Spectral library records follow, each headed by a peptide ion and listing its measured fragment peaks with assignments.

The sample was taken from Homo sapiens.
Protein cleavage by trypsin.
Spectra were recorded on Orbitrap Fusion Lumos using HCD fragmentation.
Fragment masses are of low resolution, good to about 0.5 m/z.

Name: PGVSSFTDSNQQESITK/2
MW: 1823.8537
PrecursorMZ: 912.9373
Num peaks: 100
120.12 33 imm(F)
126.14 34
129.14 100 y1-H2O+
130.08 21
136.09 16
138.10 90
147.18 22 y1+
155.16 47 b2+
168.00 43
186.11 34
187.11 19
199.18 21
201.15 14
204.09 80
210.06 33
211.16 21
226.16 45 a3+
227.20 56
228.11 15
240.16 18
244.24 21
248.12 49 y2+
254.17 28 b3+
266.21 32
274.19 24
292.19 17
323.24 32 b4-H2O+
340.16 56
341.26 30
361.23 16 y3+
366.28 35
448.26 25 y4+
557.32 16 b6-H2O+
561.31 16
566.33 66
567.40 42
568.30 16
569.31 15
586.41 15
625.08 14
658.42 18
681.02 20
688.50 20
772.51 16
782.41 14
789.68 16
791.37 17 b8+
809.43 14
829.44 15
836.57 21
859.56 15
860.51 14
862.91 15
878.40 28 b9+
886.15 18
887.11 14
888.35 15
894.51 20
895.51 21
898.17 18
903.63 19
904.45 32
907.07 17
908.05 18
910.89 13
926.19 14
947.52 17 y8+
974.67 19
975.61 13
996.83 16
1013.50 13
1025.63 24
1031.78 17
1034.51 30 y9+
1035.61 14 y9+ isotope
1046.64 19
1055.54 14
1058.65 13
1071.38 14
1111.81 15
1114.47 17
1115.55 15
1120.60 14 b11+
1126.51 17
1138.52 14
1149.52 31 y10+
1151.50 16
1158.57 17
1170.63 38
1173.53 14
1179.83 14
1235.67 28
1236.63 13
1250.54 38 y11+
1251.58 20 y11+ isotope
1257.69 21
1314.77 13
1371.79 35
1372.78 18
1485.75 14
ID confidence: 99%

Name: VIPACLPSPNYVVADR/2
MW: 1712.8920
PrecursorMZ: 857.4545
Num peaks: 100
120.05 4
129.14 7
169.07 13
175.04 9 y1+
185.18 9 a2+
187.17 5
201.23 5
210.03 20
211.08 14
212.09 7
213.14 5
226.12 20
227.14 6
228.14 8
272.08 41 y2-H2O+
273.08 6
288.22 5
325.15 10
326.24 5
357.18 24
361.21 6 y3+
385.21 28
386.12 6
387.23 5
425.41 5
430.10 5
460.25 6 y4+
467.36 5
484.44 6 b5+
485.27 5
510.01 4
550.66 5
559.39 9 y5+
569.33 6 a6+
574.34 11
575.24 5
590.46 5
597.39 5 b6+
616.22 7
618.75 5
631.41 6
698.50 8
707.56 29
726.29 4
742.61 5
747.94 7
750.34 6
751.50 18 y14++
756.90 11
782.09 6
799.00 5
818.84 5
820.35 7
821.31 4
828.64 6
832.32 4
849.00 4
850.35 6
878.41 6 b9+
879.31 5
894.78 5
900.54 10
901.50 13
902.45 5
933.54 13 y8+
934.58 10
949.41 5
958.76 4
975.82 5
982.34 6
991.53 8
997.58 5
1002.46 5 y9-H2O+
1007.57 4
1020.60 7 y9+
1021.63 6
1052.72 5
1082.57 5
1088.59 8
1089.54 17
1090.50 7
1091.51 11
1092.52 8
1117.57 100 y10+
1118.49 66 y10+ isotope
1119.62 15
1120.62 6
1147.44 22
1148.49 7
1187.75 6
1188.73 19
1189.76 10
1190.67 4
1230.68 7 y11+
1316.79 4
1333.62 12 y12+
1334.62 11 y12+ isotope
1405.83 5
1413.83 9
1501.73 4 y14+
ID confidence: 99%

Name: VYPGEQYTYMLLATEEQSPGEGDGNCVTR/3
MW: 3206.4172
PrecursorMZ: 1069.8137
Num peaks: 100
126.18 20
129.14 13
136.03 17 imm(Y)
138.14 47
159.10 21
167.99 21
175.05 16 y1+
186.09 20
204.17 34
231.18 14
235.09 19
244.16 10
258.15 12 y2-H2O+
274.12 21
276.22 17 y2+
284.19 26
366.11 14
478.22 11 y4+
543.87 13
552.87 63 y11++
553.76 12
574.20 13
575.21 17
596.51 11
598.97 17
616.21 13
617.09 20
649.32 26 y6+
650.45 14 y6+ isotope
676.35 15
759.45 13
806.00 14
821.37 34 y8+
822.38 21 y8+ isotope
839.33 27
876.55 11
890.12 12
914.10 14
939.27 11
940.16 15
949.59 14
950.68 24
961.37 18
970.63 31
973.57 13
980.74 11
993.06 11
995.66 14
1001.75 13
1007.35 20 y10+
1008.55 20
1023.52 20
1026.69 26
1033.76 11
1034.88 17
1038.72 11
1042.40 11
1057.07 13
1060.38 13
1061.39 13
1065.39 19
1066.20 32
1078.40 11
1083.52 25 b9-H2O+
1084.53 24
1085.52 14
1086.47 10
1094.50 17
1095.50 12
1101.50 16 b9+
1104.44 100 y11+
1105.45 62 y11+ isotope
1106.51 28
1108.97 11
1119.33 12
1135.89 14
1136.80 11
1141.80 13
1158.80 23
1159.78 14
1167.73 11
1168.60 12
1173.95 31
1182.49 11
1191.55 59 y12+
1192.48 19 y12+ isotope
1196.78 16
1208.97 18
1212.04 11
1220.58 12
1231.69 15
1232.65 24 b10+
1233.69 13 b10+ isotope
1267.67 13 y23++
1268.71 13
1270.89 11
1273.23 16
1274.33 12
1319.57 11 y13+
1330.80 12
ID confidence: 99%

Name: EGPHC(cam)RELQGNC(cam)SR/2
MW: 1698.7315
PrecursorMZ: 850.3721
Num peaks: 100
110.29 17 imm(H)
120.09 8
126.16 8
129.10 22
147.11 18
156.04 14
204.15 14
209.10 10
221.07 6
231.17 5
237.18 13
249.10 13
266.19 27 b3-H2O+
267.12 16
273.98 6
284.20 60 b3+
285.25 12
308.23 7
367.20 6
395.42 16
413.26 10
421.06 6 b4+
442.91 5
526.46 6
599.31 5
604.04 6
615.41 6
617.19 9
625.79 8
640.10 6
646.19 5
666.61 7
690.36 6
693.39 7
704.37 8 y6-NH3+
713.52 6
720.32 8 b6-NH3+
721.44 12 y6+
728.95 7
730.28 7
731.00 9
737.37 21 b6+
738.29 9 b6+ isotope
741.41 15
754.37 5
755.62 19
759.60 13
763.50 7
765.09 8
768.77 10
777.22 33
778.01 18
785.01 6
786.37 66
787.35 14
791.50 8
792.98 11
795.53 12
807.51 6
815.45 5
824.32 7
828.74 8
832.42 23
833.40 43
834.36 8
841.52 100 precursor-H2O++
842.35 25
844.08 8
845.00 5
866.52 30 b7+
867.53 16 b7+ isotope
935.57 7
965.55 10
1027.43 8
1028.45 9
1069.43 7
1093.72 7
1094.63 11
1113.39 11
1120.49 5
1144.08 6
1146.50 6 b10-H2O+
1155.67 7
1157.60 6
1165.76 8
1174.37 23
1175.46 17
1177.61 5
1211.39 17
1214.20 9
1259.76 10
1260.66 16 b11-H2O+
1287.50 25
1288.61 17
1289.61 7
1388.61 20
1415.62 12
1416.58 62 y11+
1417.68 44 y11+ isotope
1418.79 8
ID confidence: 98%

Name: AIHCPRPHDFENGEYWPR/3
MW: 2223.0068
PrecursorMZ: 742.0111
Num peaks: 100
110.19 6 imm(H)
120.10 11 imm(F)
129.10 6
136.09 6 imm(Y)
157.06 15 a2+ or y1-H2O+
175.15 6 y1+
185.07 6 b2+
210.01 15
212.08 5
213.15 9 b4++
226.18 5
227.19 7
231.10 15
235.15 5
241.11 16
245.12 6
249.15 7
272.20 10 y2+
290.23 12
298.74 13
302.20 5
304.16 7 b3-H2O+
322.25 18 b3+
326.21 6
355.16 6
360.23 6
373.21 12
376.14 5
378.10 9
385.34 5
391.24 12
422.35 6
425.23 9 b4+
453.15 11
495.48 7
496.31 7
499.31 7
502.26 12
510.34 4
514.33 13 b9++
520.27 6
560.41 5
582.28 5
596.29 8
597.32 6
600.33 9
603.49 9
617.19 5
621.31 8 y4+
650.62 4
652.55 5
669.26 8
671.13 4
674.92 35 y16-H2O+++
678.53 5
680.92 100 y16+++
681.65 16
702.24 5
706.43 10
710.47 9
713.49 11
714.47 4
718.42 7
723.35 7
724.36 21
725.22 8
730.54 8
732.64 7
733.45 10
736.25 7
736.91 13
738.01 6
774.55 7
807.27 8 y6+
847.50 6
848.46 6
849.43 6
867.45 4
884.46 10
891.62 5
892.42 5
900.61 73 y14++
901.52 25
903.42 5 y7-H2O+
909.29 6
910.18 5
913.87 12
921.36 7 y7+
922.42 6
943.58 5
952.15 80 y15++
953.09 28
1011.63 7
1012.62 8
1020.71 54 y16++
1021.60 21
1034.48 5
1050.52 6 y8+
1068.53 5
1197.51 6 y9+
ID confidence: 99%